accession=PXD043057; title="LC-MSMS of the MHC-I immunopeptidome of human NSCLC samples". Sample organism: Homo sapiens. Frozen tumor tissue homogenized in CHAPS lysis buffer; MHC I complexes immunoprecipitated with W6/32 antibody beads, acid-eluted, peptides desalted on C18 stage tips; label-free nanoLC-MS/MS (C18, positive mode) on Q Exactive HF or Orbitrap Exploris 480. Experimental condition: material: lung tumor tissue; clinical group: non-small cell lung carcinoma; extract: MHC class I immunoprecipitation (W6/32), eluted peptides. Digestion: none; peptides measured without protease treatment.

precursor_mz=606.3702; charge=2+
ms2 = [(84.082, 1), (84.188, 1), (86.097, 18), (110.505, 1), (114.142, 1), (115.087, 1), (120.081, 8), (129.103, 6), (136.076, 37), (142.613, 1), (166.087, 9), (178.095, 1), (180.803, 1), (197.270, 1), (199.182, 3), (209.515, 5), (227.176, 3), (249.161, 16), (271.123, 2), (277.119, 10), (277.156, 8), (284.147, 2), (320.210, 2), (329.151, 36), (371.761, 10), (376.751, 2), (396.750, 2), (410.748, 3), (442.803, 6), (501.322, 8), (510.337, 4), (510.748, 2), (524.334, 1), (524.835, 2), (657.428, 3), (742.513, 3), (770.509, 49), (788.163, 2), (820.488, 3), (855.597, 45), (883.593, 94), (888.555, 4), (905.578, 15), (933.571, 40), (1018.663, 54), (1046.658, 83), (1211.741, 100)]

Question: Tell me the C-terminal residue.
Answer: Phenylalanine (F)

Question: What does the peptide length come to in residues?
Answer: It has 9 residues.

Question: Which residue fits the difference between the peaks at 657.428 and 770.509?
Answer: It works out to 113.081, which fits leucine or isoleucine (L/I) (residue mass 113.084).

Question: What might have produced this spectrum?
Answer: MRKKLILYF
Match confidence: secure

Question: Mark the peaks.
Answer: 84.082: imm. K-NH3, 86.097: imm. L/I, 120.081: imm. F, 136.076: imm. Y, 166.087: y1, 199.182: internal LI-CO, 227.176: internal LI, 249.161: internal LY-CO, 271.123: b2-NH3, 277.156: internal LY, 320.210: b5-H2O²⁺, 329.151: y2, 376.751: b6-H2O²⁺, 657.428: b5, 742.513: a6, 770.509: b6, 855.597: a7, 883.593: b7, 1018.663: a8, 1046.658: b8, 1211.741: prec